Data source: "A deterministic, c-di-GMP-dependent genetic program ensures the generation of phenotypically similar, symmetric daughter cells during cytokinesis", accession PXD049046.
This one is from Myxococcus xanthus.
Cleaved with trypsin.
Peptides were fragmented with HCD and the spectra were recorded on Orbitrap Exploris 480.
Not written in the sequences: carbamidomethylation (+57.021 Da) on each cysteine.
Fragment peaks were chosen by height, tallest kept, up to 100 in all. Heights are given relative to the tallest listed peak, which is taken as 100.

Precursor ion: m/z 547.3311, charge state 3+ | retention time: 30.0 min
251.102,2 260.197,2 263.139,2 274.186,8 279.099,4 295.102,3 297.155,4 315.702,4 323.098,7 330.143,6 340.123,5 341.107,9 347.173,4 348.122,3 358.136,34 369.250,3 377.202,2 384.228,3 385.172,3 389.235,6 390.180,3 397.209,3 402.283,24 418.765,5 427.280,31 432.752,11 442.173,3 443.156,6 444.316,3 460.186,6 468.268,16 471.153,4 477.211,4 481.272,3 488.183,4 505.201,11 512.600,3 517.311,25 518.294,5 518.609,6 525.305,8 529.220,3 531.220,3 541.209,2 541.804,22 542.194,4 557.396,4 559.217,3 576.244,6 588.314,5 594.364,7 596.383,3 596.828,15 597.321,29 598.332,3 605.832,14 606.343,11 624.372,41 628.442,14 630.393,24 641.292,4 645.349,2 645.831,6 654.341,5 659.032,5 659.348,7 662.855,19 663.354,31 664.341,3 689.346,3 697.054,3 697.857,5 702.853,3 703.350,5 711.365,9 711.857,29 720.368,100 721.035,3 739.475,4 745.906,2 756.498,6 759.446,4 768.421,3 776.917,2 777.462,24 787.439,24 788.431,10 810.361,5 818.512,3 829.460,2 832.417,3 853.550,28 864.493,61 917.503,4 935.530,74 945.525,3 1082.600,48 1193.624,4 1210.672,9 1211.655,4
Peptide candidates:
1. KPVAEVYPQALALLK, 0.98
Mods: none | Elemental formula: C78H130N18O20 | Precursor mass error: +0.4 ppm | Share of listed intensity explained: 16% | Bond coverage: 8 of 14 | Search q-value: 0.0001 | Precursor neutral mass: 1638.971 Da
Labelled peaks:
  260.197 y_2
  418.765 y_8-NH3++
  427.280 y_8++
  444.316 y_4
  525.305 b_5
  557.396 y_5
  624.372 b_6
  628.442 y_6
  739.475 y_7-NH3
  756.498 y_7
  759.446 a_7
  787.439 b_7
  853.550 y_8
Looks chimeric with: SLNNQFASFIDKVR, charge 3, m/z 546.96; its peaks: y_2 274.186, y_3 402.283, y_4 517.311, y_5 630.393, y_6 777.462, y_7 864.493, y_8 935.530, y_9 1082.600